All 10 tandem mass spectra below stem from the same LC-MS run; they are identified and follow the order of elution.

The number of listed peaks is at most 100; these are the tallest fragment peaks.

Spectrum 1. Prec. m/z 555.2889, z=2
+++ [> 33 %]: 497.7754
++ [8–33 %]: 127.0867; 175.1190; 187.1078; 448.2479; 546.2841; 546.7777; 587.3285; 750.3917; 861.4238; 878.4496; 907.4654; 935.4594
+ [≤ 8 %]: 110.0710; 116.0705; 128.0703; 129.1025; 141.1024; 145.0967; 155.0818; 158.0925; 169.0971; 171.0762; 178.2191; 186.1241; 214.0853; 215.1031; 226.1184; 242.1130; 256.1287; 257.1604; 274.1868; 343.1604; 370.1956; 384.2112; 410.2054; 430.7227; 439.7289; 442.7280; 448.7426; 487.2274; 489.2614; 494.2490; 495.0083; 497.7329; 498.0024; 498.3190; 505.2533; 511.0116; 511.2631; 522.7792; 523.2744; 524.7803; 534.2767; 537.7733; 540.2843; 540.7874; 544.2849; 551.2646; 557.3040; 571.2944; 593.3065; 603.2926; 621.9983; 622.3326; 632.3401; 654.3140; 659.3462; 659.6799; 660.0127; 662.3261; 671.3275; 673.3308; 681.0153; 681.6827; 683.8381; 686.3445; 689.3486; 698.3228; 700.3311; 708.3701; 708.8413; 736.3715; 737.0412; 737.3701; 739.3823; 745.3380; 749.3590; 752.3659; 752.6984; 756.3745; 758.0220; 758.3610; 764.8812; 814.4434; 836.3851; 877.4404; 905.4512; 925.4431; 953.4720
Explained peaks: y8(2+) 497.7754, y1 175.1190, a2 187.1078, prec-17(2+) 546.7777, y7-17 878.4496, y6-17 750.3917, b8 935.4594, a8 907.4654, prec-18(2+) 546.2841, y4 448.2479, y5-17 587.3285, b2 215.1031, b3 343.1604, y7-17(2+) 439.7289, b7 836.3851, b5 662.3261, y8-17(2+) 489.2614, y6(2+) 384.2112, b6 749.3590, y1-17 158.0925, y2-17 257.1604, y2 274.1868
Best hit: DVQYRSSVR
Confidence in the match: 0.99
Calculated monoisotopic mass: 1108.5625 Da | Taxon: Homo sapiens

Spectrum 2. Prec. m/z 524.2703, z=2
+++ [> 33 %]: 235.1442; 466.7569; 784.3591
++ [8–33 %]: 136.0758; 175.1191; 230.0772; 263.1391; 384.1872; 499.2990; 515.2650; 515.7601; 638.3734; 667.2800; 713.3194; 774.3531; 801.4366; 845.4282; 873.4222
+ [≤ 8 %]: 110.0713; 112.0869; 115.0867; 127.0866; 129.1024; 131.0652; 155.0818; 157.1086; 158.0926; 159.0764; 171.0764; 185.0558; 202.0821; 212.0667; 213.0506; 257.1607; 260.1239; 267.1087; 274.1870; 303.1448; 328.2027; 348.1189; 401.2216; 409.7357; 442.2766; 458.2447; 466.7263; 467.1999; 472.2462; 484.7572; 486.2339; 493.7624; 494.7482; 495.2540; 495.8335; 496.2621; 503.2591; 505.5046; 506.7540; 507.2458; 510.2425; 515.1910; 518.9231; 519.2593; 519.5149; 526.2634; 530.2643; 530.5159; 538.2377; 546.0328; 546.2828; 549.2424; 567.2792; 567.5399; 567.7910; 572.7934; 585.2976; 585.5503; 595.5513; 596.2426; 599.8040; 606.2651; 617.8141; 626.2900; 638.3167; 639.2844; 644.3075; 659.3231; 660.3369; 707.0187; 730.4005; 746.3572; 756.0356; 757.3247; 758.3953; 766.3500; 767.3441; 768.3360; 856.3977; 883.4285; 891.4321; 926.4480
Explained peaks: y8(2+) 466.7569, Y immonium 136.0758, y1 175.1191, y5 499.2990, prec-17(2+) 515.7601, b8 873.4222, a8 845.4282, b7 774.3531, y6-17 638.3734, y7-17 801.4366, prec-18(2+) 515.2650, b2 230.0772, b4 549.2424, y8-17(2+) 458.2447, y4 442.2766, y1-17 158.0926, y2-17 257.1607, y7(2+) 409.7357, y7-17(2+) 401.2216, y6(2+) 328.2027, a2 202.0821, a7 746.3572, b2-17 213.0506, b7-17 757.3247, GP-28 internal 127.0866, b8-17 856.3977, b5 606.2651, GP internal 155.0818, y1-18 157.1086, R-17 immonium 112.0869, b2-18 212.0667, y2 274.1870
Best hit: DNYRGPAVR
Confidence in the match: 0.99
Calculated monoisotopic mass: 1046.5257 Da | Taxon: Homo sapiens

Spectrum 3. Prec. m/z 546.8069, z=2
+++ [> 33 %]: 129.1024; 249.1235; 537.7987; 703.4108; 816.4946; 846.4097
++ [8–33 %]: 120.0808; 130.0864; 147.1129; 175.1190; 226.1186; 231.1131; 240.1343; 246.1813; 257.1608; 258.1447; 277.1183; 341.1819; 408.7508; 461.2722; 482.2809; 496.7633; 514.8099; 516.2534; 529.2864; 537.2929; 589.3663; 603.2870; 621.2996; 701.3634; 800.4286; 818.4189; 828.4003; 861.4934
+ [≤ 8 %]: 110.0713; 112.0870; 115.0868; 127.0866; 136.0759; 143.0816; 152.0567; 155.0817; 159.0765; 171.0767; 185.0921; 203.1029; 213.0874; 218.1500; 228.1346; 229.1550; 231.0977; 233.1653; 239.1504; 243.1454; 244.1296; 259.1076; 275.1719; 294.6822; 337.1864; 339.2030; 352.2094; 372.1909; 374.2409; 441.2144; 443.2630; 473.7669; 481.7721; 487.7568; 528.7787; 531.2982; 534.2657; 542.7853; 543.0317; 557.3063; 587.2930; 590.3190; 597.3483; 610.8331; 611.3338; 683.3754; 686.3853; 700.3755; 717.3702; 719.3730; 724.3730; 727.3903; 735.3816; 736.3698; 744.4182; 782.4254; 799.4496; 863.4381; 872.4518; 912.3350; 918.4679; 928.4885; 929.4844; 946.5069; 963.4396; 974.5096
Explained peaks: prec-18(2+) 537.7987, y1-18 129.1024, a2 249.1235, y7 816.4946, y6 703.4108, b2 277.1183, y1 147.1129, y4 461.2722, y7(2+) 408.7508, y8(2+) 482.2809, y5 589.3663, b7-18 800.4286, y1-17 130.0864, y2-17 258.1447, F immonium 120.0808, b6-18 701.3634, y2-18 257.1608, b2-18 259.1076, y2 275.1719, y6-17 686.3853, b8 946.5069, y6(2+) 352.2094, y3 374.2409, y8-17(2+) 473.7669, y4-18 443.2630, b6 719.3730, NK internal 243.1454, b3-18 372.1909, LN internal 228.1346, b8-18 928.4885
Best hit: EFLNKSVQK
Confidence in the match: 0.99
Calculated monoisotopic mass: 1091.5975 Da | Taxon: Homo sapiens
Probable co-eluting peptide: ETFRSPQKV/2 at m/z 546.30, with b2 231.0977, y2 246.1813, b4 534.2657, b5 621.2996, b7 846.4097, y7 861.4934, b8 974.5096

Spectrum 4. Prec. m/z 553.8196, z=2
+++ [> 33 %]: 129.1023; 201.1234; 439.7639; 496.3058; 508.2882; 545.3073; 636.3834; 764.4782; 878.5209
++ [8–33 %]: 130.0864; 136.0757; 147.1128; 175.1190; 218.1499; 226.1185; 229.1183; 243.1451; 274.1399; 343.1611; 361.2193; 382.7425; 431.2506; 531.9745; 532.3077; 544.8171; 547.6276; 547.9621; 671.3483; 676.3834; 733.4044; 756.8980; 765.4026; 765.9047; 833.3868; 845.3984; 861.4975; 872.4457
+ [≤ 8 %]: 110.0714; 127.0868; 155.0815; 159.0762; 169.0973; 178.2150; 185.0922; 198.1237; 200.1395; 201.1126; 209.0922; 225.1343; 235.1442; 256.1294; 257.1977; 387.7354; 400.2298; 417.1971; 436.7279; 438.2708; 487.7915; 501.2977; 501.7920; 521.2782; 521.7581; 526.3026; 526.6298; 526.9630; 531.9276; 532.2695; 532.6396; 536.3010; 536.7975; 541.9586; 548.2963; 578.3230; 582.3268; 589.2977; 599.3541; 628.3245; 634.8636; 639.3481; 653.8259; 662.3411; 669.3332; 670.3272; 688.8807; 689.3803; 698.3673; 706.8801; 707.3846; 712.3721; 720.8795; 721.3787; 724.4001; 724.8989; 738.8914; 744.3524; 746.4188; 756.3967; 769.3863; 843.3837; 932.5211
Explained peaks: y5 636.3834, a2 201.1234, y7(2+) 439.7639, prec-17(2+) 545.3073, y4 508.2882, y7 878.5209, y8(2+) 496.3058, y6 764.4782, NK internal 243.1451, b2 229.1183, y1 175.1190, y7-17(2+) 431.2506, prec-18(2+) 544.8171, b3 343.1611, y3 361.2193, y6(2+) 382.7425, y7-17 861.4975, y8-17(2+) 487.7915, b5 599.3541, b8 932.5211, b5-17 582.3268, b6 746.4188, KK internal 257.1977
Best hit: DINKKFSVR
Confidence in the match: 0.99
Calculated monoisotopic mass: 1105.6244 Da | Taxon: Homo sapiens

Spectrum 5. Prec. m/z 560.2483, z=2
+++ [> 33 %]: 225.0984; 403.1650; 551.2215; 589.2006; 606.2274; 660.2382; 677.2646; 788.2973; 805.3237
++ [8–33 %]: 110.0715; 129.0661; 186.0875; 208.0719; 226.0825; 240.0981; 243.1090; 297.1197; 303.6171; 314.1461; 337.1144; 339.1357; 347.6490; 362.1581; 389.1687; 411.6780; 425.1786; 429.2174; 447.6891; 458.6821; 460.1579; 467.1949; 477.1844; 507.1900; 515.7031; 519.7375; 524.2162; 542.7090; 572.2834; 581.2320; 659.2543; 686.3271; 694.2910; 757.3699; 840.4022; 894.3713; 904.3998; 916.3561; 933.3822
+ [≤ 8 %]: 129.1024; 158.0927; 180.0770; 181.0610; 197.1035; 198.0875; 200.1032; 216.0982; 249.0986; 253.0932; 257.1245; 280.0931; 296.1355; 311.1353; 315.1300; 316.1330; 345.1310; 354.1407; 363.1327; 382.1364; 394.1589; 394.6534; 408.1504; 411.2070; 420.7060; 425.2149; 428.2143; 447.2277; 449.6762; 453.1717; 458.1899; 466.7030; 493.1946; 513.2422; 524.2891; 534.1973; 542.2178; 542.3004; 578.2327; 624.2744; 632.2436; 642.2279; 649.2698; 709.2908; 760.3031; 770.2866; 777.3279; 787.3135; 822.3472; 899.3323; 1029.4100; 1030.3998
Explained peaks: y6 757.3699, y5 686.3271, y7 904.3998, y7-64 840.4022, y4 572.2834, b2-18 198.0875, b2 216.0982, b3 363.1327, y3 425.2149, y1-17 158.0927
Best hit: TNM(ox)ANFSYR
Confidence in the match: 0.90
Calculated monoisotopic mass: 1118.4815 Da | Taxon: Homo sapiens

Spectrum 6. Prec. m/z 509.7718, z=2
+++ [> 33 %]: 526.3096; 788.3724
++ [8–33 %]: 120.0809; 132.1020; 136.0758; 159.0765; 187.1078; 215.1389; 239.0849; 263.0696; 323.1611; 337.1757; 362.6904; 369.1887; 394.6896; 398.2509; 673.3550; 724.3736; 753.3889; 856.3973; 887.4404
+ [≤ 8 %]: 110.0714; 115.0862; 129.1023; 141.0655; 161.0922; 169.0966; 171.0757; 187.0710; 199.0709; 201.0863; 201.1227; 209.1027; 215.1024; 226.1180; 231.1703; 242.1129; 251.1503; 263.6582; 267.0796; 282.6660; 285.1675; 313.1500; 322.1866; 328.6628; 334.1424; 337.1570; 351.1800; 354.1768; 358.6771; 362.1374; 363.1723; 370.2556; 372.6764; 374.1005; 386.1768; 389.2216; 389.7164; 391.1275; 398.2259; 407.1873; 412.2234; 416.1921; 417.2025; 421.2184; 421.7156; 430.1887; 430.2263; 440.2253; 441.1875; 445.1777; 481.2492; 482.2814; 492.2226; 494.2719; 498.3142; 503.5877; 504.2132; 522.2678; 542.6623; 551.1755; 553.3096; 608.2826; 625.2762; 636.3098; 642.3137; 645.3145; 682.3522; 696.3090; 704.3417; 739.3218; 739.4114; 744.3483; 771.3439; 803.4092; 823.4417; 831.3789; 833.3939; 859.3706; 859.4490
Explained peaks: b6 788.3724, b4 526.3096, b7 887.4404, b6-64 724.3736, b3 398.2509, b5(2+) 337.1757, b6(2+) 394.6896, y1 132.1020, b2 285.1675, b7-64 823.4417, b4(2+) 263.6582, b6-17(2+) 386.1768, QM(ox)D internal 391.1275, b6-17 771.3439, b5-17(2+) 328.6628, y2 231.1703, LQM(ox)D internal 504.2132, a3 370.2556, a4 498.3142, M(ox)DV internal 362.1374, a7 859.4490
Best hit: RQLQM(ox)DVI
Confidence in the match: 0.99
Calculated monoisotopic mass: 1017.5277 Da | Taxon: Homo sapiens

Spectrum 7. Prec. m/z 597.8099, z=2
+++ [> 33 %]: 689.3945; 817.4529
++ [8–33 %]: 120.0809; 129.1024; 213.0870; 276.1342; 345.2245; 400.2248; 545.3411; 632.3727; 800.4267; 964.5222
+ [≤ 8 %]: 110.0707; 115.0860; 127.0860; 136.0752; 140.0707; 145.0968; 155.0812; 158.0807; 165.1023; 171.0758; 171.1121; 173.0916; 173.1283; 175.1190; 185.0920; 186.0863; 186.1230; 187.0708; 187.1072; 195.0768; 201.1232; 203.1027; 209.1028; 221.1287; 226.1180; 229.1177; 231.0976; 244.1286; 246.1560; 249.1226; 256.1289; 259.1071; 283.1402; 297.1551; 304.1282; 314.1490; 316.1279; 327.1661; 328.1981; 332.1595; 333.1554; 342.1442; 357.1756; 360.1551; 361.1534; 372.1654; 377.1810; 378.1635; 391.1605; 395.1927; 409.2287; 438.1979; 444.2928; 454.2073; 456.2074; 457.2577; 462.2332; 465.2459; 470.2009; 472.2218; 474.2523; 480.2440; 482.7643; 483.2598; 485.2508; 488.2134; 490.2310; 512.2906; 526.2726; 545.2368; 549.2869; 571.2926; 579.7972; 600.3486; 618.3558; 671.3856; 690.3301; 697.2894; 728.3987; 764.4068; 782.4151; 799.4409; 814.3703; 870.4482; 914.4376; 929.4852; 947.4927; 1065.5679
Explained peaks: y7 689.3945, y8 817.4529, F immonium 120.0809, y9 964.5222, y6 632.3727, y8-17 800.4267, FQ internal 276.1342, y5 545.3411, b2-18 213.0870, y3 345.2245, y8-18(2+) 400.2248, b3-18 360.1551, b2 231.0976, y4 444.2928, a2 203.1027, y2 246.1560, TFQ internal 377.1810, y9-17(2+) 474.2523, b5-18 545.2368, y7-18 671.3856, TF-28 internal 221.1287, TV-28 internal 173.1283, y9(2+) 482.7643, b4-18 488.2134, TV internal 201.1232, y8-18 799.4409, y8(2+) 409.2287, FQG internal 333.1554, TF internal 249.1226, y3-17 328.1981, QG internal 186.0863, y10 1065.5679, y9-17 947.4927, b3 378.1635
Best hit: ETFQGSTVVRA
Confidence in the match: 0.99
Calculated monoisotopic mass: 1193.6041 Da | Taxon: Homo sapiens

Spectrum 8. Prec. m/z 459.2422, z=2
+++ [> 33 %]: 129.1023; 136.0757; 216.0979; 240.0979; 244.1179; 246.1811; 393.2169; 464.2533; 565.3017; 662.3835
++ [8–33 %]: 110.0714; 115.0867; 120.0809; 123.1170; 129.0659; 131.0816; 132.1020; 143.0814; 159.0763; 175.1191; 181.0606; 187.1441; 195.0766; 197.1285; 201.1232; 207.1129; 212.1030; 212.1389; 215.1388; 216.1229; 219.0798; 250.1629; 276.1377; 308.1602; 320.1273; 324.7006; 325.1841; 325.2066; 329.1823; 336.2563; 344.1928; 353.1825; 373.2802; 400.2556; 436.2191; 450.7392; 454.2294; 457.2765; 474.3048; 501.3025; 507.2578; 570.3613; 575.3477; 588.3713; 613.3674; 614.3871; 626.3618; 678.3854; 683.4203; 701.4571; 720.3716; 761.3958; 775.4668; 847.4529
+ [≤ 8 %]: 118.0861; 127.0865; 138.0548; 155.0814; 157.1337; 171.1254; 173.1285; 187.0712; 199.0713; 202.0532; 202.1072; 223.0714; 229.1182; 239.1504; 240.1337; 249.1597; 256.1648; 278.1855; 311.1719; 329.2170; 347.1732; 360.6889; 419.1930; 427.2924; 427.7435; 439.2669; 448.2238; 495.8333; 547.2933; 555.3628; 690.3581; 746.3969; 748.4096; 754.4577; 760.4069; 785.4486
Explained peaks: b2 240.0979, y5 565.3017, y4 464.2533, y2 246.1811, y3 393.2169, y5-64 501.3025, a2 212.1030, y6 678.3854, b4-18 436.2191, b4 454.2294, b3 353.1825, y6-64 614.3871, y4-64 400.2556, a3 325.1841, b5-18 507.2578, TAM(ox) internal 320.1273, y3-64 329.2170, AM(ox)K internal 347.1732, b2-17 223.0714, y1 118.0861, y5-18 547.2933, TAM(ox)K internal 448.2238
Best hit: (pyro)-QQLTAM(ox)KV
Confidence in the match: 0.99
Calculated monoisotopic mass: 916.4688 Da

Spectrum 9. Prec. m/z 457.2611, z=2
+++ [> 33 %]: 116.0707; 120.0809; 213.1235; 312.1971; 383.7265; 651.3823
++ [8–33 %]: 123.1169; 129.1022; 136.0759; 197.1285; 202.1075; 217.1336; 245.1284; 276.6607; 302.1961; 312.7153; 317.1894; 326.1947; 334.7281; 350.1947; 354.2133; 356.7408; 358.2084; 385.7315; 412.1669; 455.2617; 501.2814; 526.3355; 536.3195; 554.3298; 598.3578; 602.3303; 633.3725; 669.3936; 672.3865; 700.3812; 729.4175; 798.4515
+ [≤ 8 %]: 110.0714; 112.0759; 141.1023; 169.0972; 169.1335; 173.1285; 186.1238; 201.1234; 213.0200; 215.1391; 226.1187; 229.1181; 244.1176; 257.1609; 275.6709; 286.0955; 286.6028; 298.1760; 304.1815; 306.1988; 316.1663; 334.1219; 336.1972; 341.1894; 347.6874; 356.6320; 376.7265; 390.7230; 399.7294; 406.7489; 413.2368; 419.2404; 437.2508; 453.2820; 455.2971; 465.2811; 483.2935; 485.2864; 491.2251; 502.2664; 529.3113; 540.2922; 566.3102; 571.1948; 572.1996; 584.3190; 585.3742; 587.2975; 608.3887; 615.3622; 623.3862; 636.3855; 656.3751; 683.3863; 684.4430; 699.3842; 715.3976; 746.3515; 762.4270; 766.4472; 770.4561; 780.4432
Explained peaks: y1 116.0707, y8(2+) 383.7265, y7-18 651.3823, F immonium 120.0809, y7-18(2+) 326.1947, b8 798.4515, a2 217.1336, y7 669.3936, b2 245.1284, b7(2+) 350.1947, b6 602.3303, PAGKT internal 455.2617, PAGK internal 354.2133, AGKT internal 358.2084, b5 501.2814, y2-18 197.1285, y6 598.3578, a8 770.4561, y8 766.4472, b7-18(2+) 341.1894, PA internal 169.0972, b8(2+) 399.7294, b8-18 780.4432, b3 316.1663, PA-28 internal 141.1023, GK internal 186.1238, y4 413.2368, b7 699.3842, b6-18 584.3190, b8-18(2+) 390.7230, AGK internal 257.1609, y2 215.1391, TPV internal 298.1760, PAG internal 226.1187
Best hit: FPAGKTPVP
Confidence in the match: 0.99
Calculated monoisotopic mass: 912.5069 Da | Taxon: Homo sapiens

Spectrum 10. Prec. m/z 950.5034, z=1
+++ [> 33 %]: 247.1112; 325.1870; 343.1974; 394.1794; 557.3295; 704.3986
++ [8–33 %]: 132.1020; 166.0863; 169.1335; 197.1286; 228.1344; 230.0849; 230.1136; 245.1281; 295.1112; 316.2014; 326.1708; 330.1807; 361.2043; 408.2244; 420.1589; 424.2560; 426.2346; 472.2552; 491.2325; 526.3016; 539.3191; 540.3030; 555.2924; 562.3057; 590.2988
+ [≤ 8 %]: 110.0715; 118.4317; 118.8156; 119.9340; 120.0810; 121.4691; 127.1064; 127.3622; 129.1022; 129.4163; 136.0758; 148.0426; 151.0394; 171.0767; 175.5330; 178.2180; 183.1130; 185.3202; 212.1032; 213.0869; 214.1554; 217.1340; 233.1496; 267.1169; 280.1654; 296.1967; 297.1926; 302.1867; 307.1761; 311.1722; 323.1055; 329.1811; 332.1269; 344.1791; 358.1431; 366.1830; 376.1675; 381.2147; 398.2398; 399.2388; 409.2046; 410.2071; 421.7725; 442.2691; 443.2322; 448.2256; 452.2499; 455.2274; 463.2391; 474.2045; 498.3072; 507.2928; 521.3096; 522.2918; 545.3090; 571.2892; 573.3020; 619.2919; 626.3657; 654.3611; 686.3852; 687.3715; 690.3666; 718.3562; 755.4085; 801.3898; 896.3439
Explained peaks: PVQ internal 325.1870, b2 247.1112, y5 557.3295, y6 704.3986, b3 394.1794, y3-18 343.1974, FPVQ internal 472.2552, PVQT internal 426.2346, y5-18 539.3191, b4 491.2325, y3 361.2043, y1 132.1020, y5-17 540.3030, b5 590.2988, b3-64 330.1807, b5-64 526.3016, a5 562.3057, a4 463.2391, b6-64 654.3611, F immonium 120.0810, y6-18 686.3852, y6-17 687.3715, a6 690.3666, VQT internal 329.1811, VQT-18 internal 311.1722, b6 718.3562, a3 366.1830, b7-18 801.3898, y4-18 442.2691, y2 233.1496, b2-64 183.1130, b7-64 755.4085
Best hit: VM(ox)FPVQTI
Confidence in the match: 0.99
Calculated monoisotopic mass: 949.4943 Da | Taxon: Homo sapiens

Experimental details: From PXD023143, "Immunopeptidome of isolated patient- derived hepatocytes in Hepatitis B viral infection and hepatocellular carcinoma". The sample was obtained from Homo sapiens. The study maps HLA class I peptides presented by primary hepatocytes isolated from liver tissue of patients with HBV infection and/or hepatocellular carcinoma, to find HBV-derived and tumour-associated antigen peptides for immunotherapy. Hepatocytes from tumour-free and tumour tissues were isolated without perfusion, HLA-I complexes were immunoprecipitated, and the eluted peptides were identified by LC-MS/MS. Recorded for this sample: extract: HLA-I bound peptides (immunoprecipitation). Digestion: none; peptides measured without protease treatment. Run on Orbitrap Fusion Lumos, fragmented with HCD.